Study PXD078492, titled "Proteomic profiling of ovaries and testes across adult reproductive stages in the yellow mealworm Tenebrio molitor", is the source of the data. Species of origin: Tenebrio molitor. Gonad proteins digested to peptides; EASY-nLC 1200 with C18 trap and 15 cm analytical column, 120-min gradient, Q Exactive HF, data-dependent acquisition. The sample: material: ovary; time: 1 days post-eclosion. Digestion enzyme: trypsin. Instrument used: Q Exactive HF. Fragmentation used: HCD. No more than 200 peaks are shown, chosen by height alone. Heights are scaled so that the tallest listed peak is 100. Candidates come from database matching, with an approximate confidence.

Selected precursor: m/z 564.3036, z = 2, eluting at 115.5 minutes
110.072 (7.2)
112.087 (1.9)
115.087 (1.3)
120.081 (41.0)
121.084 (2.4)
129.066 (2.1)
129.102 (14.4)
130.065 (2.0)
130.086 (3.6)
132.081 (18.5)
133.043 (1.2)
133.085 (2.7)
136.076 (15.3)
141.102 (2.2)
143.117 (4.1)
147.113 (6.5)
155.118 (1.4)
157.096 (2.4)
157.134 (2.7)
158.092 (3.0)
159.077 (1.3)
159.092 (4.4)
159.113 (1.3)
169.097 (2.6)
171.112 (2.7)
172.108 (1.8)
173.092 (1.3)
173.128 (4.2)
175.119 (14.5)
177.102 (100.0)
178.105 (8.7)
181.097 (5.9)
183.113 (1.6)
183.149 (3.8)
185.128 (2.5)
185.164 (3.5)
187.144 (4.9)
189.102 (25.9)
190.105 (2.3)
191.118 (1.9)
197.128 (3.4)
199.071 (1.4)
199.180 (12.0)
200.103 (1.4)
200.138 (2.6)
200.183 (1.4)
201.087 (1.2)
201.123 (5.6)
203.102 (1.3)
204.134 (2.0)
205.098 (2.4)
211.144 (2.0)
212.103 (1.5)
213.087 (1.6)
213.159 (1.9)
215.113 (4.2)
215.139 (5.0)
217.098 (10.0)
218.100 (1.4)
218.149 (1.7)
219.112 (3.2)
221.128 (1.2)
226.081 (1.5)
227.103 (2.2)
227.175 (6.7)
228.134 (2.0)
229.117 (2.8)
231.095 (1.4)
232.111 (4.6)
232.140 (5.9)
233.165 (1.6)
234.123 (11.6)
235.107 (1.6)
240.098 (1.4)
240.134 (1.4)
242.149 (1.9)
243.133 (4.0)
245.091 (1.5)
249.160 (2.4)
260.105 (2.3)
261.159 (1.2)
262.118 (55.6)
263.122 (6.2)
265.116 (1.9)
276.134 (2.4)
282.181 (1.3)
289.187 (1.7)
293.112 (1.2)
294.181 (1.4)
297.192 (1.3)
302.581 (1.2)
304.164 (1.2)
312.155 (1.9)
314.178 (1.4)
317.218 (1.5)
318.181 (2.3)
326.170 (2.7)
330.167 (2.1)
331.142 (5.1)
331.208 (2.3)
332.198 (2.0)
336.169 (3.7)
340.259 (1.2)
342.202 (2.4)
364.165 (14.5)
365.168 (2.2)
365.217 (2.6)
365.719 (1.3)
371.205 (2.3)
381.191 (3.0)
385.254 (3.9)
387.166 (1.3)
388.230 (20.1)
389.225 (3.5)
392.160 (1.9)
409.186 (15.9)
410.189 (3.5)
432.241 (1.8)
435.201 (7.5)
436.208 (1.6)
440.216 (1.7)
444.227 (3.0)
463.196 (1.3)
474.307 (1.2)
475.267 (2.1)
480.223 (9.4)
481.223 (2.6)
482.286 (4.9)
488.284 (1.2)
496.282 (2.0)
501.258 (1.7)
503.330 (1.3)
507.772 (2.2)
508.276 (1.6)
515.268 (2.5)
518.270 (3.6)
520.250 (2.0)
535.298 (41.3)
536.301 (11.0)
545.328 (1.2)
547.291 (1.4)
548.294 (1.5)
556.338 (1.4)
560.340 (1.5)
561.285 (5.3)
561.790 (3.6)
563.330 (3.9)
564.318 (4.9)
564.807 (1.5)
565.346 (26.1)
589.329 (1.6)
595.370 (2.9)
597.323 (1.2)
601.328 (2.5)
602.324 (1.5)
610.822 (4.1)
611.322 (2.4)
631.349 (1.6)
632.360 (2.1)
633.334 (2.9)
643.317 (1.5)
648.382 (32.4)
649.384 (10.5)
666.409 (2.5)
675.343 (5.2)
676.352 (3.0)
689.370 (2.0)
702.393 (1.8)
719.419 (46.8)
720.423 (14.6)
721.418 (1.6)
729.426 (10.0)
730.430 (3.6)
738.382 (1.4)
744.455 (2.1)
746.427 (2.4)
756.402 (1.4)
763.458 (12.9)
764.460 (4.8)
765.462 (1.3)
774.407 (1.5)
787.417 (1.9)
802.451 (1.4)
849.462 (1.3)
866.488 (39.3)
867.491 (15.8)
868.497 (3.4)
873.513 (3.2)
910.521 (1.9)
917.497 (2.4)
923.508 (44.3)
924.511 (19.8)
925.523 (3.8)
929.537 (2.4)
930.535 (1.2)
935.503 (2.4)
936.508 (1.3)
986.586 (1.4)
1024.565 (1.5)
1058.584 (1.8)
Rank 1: (cam)-FGFALFGVGR
Confidence: fairly high
Modified residues: carbamidomethylation on the N-terminus; Precursor mass error: +0.3 ppm; Bond coverage: 9 of 9; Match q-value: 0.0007; Protein match: Oxidoreductase YrbE (GEV33_010010, A0A8J6HFN3); Position in protein: 44-53; Species: Tenebrio molitor; Neutral mass: 1126.593 Da
Explained peaks: 175.119 (y1), 232.140 (y2), 331.208 (y3), 388.230 (y4), 535.298 (y5), 648.382 (y6), 719.419 (y7), 866.488 (y8), 923.508 (y9), 205.098 (b1), 262.118 (b2), 409.186 (b3), 480.223 (b4), 158.092 (y1-NH3), 215.113 (y2-NH3), 314.178 (y3-NH3), 371.205 (y4-NH3), 518.270 (y5-NH3), 631.349 (y6-NH3), 702.393 (y7-NH3), 849.462 (y8-NH3), 177.102 (a1), 234.123 (a2), 381.191 (a3), 129.102 (int. GV-CO), 157.096 (int. GV), 157.134 (int. AL-CO), 185.128 (int. AL), 191.118 (int. FA-CO), 219.112 (int. FA), 233.165 (int. LF-CO), 261.159 (int. LF), 276.134 (int. GFA), 304.164 (int. FGV), 318.181 (int. LFG), 332.198 (int. FAL), 112.087 (Imm-R-NH3), 120.081 (Imm-F), 121.084 (Imm-F 13C), 178.105 (a1 13C), 263.122 (b2 13C), 410.189 (b3 13C), 481.223 (b4 13C), 536.301 (y5 13C), 649.384 (y6 13C), 720.423 (y7 13C), 867.491 (y8 13C), 868.497 (y8 13C2), 924.511 (y9 13C), 925.523 (y9 13C2)